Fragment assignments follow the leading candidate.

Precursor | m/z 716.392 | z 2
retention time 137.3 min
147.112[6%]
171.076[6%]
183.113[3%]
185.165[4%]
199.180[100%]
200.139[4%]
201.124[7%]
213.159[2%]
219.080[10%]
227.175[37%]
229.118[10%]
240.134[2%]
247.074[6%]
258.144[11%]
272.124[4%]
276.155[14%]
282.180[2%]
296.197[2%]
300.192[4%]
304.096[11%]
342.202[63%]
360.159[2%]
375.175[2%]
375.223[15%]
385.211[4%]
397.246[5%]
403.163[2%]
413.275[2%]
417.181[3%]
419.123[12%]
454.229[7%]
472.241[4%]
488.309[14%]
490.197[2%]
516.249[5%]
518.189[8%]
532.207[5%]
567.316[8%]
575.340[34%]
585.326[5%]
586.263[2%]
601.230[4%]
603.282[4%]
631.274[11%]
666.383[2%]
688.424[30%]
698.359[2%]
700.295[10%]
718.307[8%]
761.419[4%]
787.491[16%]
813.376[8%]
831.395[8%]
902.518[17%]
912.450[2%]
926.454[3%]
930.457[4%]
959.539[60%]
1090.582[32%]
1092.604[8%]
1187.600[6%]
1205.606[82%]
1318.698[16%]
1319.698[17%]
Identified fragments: 147.11: y1 +K; 276.16: y2 +E; 375.22: y3 +V; 488.31: y4 +L; 575.34: y5 +S; 688.42: y6 +L; 787.49: y7 +V; 902.52: y8 +D; 959.54: y9 +G; 1090.58: y10 +M; 1205.61: y11 +D; 1318.70: y12 +L; 227.18: b2 +IL; 342.20: b3 +D; 258.14: y2-18; 1187.60: y11-18; 199.18: a2; 183.11: int(LS-18); 185.17: int(VL-28); 201.12: int(LS); 213.16: int(VL); 219.08: int(DM-28); 229.12: int(LD); 247.07: int(DM); 272.12: int(GDV); 282.18: int(VLS-18); 300.19: int(VLS); 304.10: int(DMG); 360.16: int(LDM); 403.16: int(MGDV); 413.28: int(VLSL); 417.18: int(LDMG); 419.12: int(DMGD); 1319.70: y12 13C
Ranking:
1. ILDMGDVLSLVEK [secure]
Mods: none
Molecular formula: C63H110N14O21S
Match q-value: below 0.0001
Observed mass: 1430.769 Da

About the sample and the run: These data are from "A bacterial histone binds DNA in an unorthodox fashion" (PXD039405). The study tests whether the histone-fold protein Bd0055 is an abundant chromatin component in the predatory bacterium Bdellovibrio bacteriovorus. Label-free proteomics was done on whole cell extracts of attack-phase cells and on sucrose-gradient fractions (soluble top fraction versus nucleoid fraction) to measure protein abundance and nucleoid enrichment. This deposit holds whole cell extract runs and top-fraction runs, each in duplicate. Conditions of this sample: organism: Bdellovibrio bacteriovorus; material: cells; extract: whole cell extract; method: Q Exactive, HCD, 120 min gradient. Enzyme: trypsin. Fragmentation: HCD.